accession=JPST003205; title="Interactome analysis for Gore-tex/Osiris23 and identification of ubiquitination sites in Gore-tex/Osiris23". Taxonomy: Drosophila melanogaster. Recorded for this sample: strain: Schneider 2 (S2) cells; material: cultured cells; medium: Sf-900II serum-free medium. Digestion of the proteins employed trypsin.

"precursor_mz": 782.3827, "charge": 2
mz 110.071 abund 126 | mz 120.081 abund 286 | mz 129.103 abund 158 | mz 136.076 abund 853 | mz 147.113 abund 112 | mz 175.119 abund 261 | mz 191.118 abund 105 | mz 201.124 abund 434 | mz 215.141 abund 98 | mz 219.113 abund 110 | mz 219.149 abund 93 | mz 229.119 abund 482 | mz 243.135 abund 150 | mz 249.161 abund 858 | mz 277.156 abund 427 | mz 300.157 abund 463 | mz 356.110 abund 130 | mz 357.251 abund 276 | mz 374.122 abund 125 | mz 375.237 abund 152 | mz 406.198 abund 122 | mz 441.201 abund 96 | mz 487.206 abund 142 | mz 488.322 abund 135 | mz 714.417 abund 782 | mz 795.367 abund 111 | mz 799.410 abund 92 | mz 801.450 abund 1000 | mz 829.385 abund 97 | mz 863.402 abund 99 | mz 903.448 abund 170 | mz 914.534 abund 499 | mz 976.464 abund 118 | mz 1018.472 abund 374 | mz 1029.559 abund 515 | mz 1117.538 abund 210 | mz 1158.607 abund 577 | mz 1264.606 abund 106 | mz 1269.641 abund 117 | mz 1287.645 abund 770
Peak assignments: b2 at 229.12, b3 at 300.16, a2 at 201.12, y9 at 1018.47, imm. F at 120.08, y3 at 357.25, y10 at 1117.54, y8 at 903.45, y1-H2O at 129.10, y1 at 147.11, y11 at 1264.61
ID: DLAFVDTDDNTPLK (0.99)
Formula: C68H106N16O26
Calculated mass: 1562.7464 Da
Matched intensity: 26%
Bonds covered: 7 of 13
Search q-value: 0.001
Species: Drosophila melanogaster